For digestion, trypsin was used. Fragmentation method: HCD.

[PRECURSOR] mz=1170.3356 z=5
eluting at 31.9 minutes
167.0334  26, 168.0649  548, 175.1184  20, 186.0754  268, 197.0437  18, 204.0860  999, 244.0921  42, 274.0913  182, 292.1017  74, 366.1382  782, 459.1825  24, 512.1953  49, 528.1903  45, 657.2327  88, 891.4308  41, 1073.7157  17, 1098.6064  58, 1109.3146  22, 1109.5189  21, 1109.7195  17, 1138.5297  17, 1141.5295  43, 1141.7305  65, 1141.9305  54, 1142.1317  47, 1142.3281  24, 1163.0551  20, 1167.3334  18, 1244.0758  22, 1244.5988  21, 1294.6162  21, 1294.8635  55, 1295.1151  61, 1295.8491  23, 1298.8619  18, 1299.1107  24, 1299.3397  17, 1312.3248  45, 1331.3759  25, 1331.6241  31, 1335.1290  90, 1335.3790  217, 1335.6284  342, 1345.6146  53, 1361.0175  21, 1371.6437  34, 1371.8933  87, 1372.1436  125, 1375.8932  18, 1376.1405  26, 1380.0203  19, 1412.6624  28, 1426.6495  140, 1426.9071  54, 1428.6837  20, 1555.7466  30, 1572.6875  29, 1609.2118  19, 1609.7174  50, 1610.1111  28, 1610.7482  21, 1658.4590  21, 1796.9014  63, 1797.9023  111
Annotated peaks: none
Hits: no peptide assigned
Measured neutral mass: 5846.642 Da